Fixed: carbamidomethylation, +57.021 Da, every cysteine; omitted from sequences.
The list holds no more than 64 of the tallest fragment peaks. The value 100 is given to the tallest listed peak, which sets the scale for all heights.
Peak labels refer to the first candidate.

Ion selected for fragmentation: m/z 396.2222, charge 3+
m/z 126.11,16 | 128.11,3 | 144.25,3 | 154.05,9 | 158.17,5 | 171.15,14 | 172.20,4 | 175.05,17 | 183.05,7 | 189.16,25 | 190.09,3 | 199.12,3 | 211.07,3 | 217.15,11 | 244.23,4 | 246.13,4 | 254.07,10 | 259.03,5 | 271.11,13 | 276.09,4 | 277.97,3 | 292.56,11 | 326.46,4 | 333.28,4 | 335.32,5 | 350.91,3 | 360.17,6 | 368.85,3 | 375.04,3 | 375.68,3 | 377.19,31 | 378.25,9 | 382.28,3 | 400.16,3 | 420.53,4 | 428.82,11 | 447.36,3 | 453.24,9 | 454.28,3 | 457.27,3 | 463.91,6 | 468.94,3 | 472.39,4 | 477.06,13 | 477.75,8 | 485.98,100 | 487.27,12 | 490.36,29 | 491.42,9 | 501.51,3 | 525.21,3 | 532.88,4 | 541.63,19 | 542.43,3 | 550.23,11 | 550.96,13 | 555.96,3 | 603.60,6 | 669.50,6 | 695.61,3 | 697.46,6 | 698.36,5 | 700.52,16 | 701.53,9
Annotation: 175.05 = y1, 377.19 = y3, 490.36 = y4, 700.52 = y6, 350.91 = y6^2+, 428.82 = y7^2+, 485.98 = y8^2+, 550.23 = y9^2+, 217.15 = b2, 487.27 = b4, 292.56 = b5^2+, 697.46 = b6, 158.17 = y1-NH3, 199.12 = b2-H2O, 189.16 = a2 or y3^2+, 378.25 = y3 iso1, 491.42 = y4 iso1, 701.53 = y6 iso1
Plausible peptides:
  SENRPILTTR 99%
PTMs: none
Error: -1.5 ppm
Bond coverage: 8 of 9
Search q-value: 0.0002
Source protein: Catalase (katA, A0A1S1NVM4)
Residues: 2-11
Observed mass: 1185.645 Da
Order taken from the database: none

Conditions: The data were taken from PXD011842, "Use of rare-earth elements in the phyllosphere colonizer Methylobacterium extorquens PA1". This one is from Methylorubrum extorquens PA1. Sample details: strain: PA1; material: bacterial cells. Proteins were subjected to digestion with trypsin. The mass spectrometer used was Orbitrap Fusion, with HCD as the fragmentation method. The fragment scans are low resolution (about ±0.5 m/z).